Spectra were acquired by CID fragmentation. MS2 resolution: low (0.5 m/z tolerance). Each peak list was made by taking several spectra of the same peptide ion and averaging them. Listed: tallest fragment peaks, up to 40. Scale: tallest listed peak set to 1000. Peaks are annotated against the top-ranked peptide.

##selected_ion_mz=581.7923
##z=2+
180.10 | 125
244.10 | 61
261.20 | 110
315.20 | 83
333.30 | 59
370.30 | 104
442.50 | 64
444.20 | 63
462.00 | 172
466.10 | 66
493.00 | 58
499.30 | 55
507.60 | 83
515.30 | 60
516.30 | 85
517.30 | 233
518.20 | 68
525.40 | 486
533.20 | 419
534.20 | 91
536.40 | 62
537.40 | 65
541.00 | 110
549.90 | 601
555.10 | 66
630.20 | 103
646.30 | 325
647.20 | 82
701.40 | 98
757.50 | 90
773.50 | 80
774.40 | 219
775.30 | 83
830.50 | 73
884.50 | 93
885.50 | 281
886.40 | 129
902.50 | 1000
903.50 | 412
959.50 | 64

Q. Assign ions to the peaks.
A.
y8	902.50
y9++	525.40
y5	533.20
y8 iso1	903.50
y6	646.30
y8-NH3	885.50
b4	517.30
y7	774.40
y4	462.00
y8-NH3 iso1	886.40
b2	261.20
b5	630.20
b6	701.40
y8-H2O	884.50
y5 iso1	534.20
y7-NH3	757.50
y5-NH3 or y9-H2O++	516.30
y7 iso1	775.30
y6 iso1	647.20
b7	830.50
b4 iso1	518.20
b8	959.50
y4-H2O	444.20
b2-NH3	244.10
y5-H2O	515.30
y3	333.30
b4-H2O	499.30

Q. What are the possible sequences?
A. {"IM[Oxidation]QQLAEEGK": 0.99}

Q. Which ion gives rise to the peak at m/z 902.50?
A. At m/z 902.50 the ion is y8, which denotes the last 8 residues (QQLAEEGK), charge 1+.

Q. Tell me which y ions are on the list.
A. y3, y4, y5, y6, y7, y8 and y9.

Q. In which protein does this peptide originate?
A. Histidine/lysine/arginine/ornithine transport ATP-binding protein HisP (hisP, P07109), residues 194 to 203.